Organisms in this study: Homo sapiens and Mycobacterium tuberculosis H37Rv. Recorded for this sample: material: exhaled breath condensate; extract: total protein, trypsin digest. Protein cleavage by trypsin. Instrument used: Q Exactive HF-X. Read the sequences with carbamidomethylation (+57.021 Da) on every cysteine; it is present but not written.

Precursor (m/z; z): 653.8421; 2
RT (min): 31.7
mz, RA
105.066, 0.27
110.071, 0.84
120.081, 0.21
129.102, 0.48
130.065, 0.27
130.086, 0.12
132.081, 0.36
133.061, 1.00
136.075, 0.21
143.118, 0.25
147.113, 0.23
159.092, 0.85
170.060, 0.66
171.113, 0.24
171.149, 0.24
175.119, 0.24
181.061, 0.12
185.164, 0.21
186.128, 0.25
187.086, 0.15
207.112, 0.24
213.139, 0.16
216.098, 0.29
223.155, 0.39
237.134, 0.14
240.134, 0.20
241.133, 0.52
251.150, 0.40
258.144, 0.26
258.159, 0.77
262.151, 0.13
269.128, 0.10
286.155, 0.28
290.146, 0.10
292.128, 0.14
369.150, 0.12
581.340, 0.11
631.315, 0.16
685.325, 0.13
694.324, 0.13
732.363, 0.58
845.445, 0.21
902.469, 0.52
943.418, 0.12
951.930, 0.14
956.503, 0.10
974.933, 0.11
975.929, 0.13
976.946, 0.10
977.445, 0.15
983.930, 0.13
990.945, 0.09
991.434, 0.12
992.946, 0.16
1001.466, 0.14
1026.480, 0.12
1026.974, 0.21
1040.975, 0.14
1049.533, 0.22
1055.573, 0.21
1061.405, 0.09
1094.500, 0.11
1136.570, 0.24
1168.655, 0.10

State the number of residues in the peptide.
12 amino acid residues.

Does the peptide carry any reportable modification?
No.

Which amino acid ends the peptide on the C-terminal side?
Arginine (R)

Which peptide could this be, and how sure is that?
VASFGLTEQQAR
Probability: 0.99

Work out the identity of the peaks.
imm. F (120.08); a2 (143.12); b2 (171.11); y1 (175.12); b3-H2O (240.13); b3 (258.14); int(SFG) (292.13); y5 (631.32); y6 (732.36); y7 (845.45); y8 (902.47); y9 (1049.53); y10 (1136.57)

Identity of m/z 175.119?
At m/z 175.119 the ion is y1, which denotes the last residue (R), charge 1+.